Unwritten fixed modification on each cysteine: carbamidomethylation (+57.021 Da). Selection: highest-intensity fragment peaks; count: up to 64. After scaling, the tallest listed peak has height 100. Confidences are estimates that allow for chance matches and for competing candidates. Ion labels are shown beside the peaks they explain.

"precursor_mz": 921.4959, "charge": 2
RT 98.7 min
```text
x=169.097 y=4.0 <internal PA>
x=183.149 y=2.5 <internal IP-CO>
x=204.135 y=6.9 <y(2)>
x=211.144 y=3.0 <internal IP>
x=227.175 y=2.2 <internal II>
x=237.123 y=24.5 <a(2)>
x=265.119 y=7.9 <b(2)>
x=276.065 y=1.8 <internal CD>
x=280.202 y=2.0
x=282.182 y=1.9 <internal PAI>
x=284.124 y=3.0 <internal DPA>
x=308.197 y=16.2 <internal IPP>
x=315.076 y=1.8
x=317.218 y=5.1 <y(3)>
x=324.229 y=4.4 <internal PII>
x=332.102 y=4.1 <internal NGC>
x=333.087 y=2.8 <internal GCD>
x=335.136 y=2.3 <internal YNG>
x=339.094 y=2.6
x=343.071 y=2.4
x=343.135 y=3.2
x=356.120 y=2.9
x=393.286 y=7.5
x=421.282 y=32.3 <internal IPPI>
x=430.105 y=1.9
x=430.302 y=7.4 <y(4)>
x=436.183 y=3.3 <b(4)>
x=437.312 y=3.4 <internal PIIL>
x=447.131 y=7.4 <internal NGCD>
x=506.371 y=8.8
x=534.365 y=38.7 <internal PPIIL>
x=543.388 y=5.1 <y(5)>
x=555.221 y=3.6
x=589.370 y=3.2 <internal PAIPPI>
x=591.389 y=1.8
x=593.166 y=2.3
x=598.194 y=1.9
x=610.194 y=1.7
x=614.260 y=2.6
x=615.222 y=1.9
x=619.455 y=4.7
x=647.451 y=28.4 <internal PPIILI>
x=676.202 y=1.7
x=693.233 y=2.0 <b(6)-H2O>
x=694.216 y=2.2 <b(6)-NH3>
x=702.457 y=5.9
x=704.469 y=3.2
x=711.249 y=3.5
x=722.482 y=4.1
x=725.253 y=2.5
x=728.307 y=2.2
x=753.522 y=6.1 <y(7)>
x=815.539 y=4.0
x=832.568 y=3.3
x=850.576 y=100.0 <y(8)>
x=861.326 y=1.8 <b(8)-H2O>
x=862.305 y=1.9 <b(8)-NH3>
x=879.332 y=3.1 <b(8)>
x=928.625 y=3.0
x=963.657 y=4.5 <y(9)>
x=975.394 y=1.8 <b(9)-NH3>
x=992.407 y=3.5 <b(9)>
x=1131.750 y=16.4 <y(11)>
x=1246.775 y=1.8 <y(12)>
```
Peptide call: TYNGCDPAIPPIILIGK, firm, 99%
Formula: C84H136N20O24S
Backbone bonds with an ion: 11 of 16
Order taken from the database: T1-Y2, N3-G4, P7-A8, P11-I12, G16-K17

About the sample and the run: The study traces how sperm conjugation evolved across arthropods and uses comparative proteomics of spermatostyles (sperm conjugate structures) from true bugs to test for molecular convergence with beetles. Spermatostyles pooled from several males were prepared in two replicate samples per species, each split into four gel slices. Recorded for this sample: organism: Cuerna striata; material: spermatostyles (pooled from several males); extract: SDS-PAGE gel slice, in-gel tryptic digest; fraction: gel slice 2. enzyme=trypsin. MS used: Orbitrap Fusion Lumos.